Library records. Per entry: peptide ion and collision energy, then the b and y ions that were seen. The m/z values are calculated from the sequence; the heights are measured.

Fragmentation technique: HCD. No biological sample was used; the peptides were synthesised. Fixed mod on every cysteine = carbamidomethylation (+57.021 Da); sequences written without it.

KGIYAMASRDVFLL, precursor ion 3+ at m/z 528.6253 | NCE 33
132.102	92	y1
186.124	5	b2
245.186	20	y2
299.208	9	b3
462.271	6	b4
489.763	2	b9²⁺
533.308	9	b5
547.277	48	b10²⁺
596.811	100	b11²⁺
664.349	3	b6
670.345	71	b12²⁺
726.887	16	b13²⁺
1192.614	3	b11

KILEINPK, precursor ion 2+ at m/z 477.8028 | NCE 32
242.186	12	b2
244.166	2	y2
355.270	8	b3
356.224	4	b6²⁺
471.293	23	y4
484.313	10	b4
600.335	23	y5
713.419	100	y6
826.503	48	y7

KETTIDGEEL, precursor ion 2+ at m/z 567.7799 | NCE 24
132.102	59	y1
258.145	4	b2
261.145	24	y2
359.193	9	b3
373.190	2	b7²⁺
390.187	2	y3
437.711	10	b8²⁺
447.209	4	y4
460.240	8	b4
502.233	17	b9²⁺
562.235	13	y5
573.324	44	b5
675.320	4	y6
688.351	32	b6
745.373	15	b7
776.367	3	y7
874.415	87	b8
877.415	2	y8
1003.458	100	b9

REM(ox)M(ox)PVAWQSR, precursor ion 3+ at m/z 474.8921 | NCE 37
175.119	13	y1
217.097	38	b3²⁺
262.151	7	y2
286.151	10	b2
290.615	37	b4²⁺
390.210	14	y3
433.186	72	b3
517.233	5	b8²⁺
576.289	30	y4
580.222	67	b4
647.326	100	y5
746.394	6	y6
776.343	1	b6
843.447	9	y7
847.380	1	b7

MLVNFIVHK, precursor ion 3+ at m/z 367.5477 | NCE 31
147.113	15	y1
192.124	2	y3²⁺
245.132	41	b2
284.172	100	y2
322.200	3	y5²⁺
344.200	11	b3
379.221	5	y6²⁺
383.240	74	y3
428.756	3	y7²⁺
458.243	9	b4
496.324	27	y4
605.312	7	b5
643.393	24	y5
757.436	44	y6
856.504	8	y7

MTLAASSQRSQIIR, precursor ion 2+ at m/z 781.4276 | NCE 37
175.119	100	y1
233.095	52	b2
288.203	13	y2
346.180	30	b3
417.217	13	b4
529.346	4	y4
608.841	9	y11²⁺
616.378	22	y5
665.383	4	y12²⁺
715.907	9	y13²⁺
1161.568	13	b11
1274.652	13	b12
1387.736	13	b13

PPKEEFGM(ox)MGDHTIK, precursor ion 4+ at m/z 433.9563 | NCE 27
147.113	51	y1
249.655	18	y4²⁺
260.197	7	y2
323.208	4	b3
335.680	7	y6²⁺
361.245	16	y3
364.684	7	b6²⁺
393.195	7	b7²⁺
401.200	22	y7²⁺
458.194	18	b12³⁺
466.713	22	b8²⁺
474.717	9	y8²⁺
491.876	16	b13³⁺
498.303	7	y4
503.228	24	y9²⁺
545.922	100	y14³⁺
576.762	18	y10²⁺
581.293	7	b5
613.330	7	y5
670.352	47	y6
686.787	7	b12²⁺
705.805	9	y12²⁺
737.310	7	b13²⁺
801.392	22	y7

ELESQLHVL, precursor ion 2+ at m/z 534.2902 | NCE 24
132.102	12	y1
231.170	8	y2
243.134	29	b2
305.190	3	y5²⁺
348.706	7	y6²⁺
368.229	37	y3
372.177	7	b3
413.227	13	y7²⁺
459.209	1	b4
469.769	6	y8²⁺
481.313	50	y4
587.267	1	b5
609.372	32	y5
696.404	100	y6
700.351	2	b6
825.446	79	y7
837.410	2	b7
936.479	2	b8
938.531	2	y8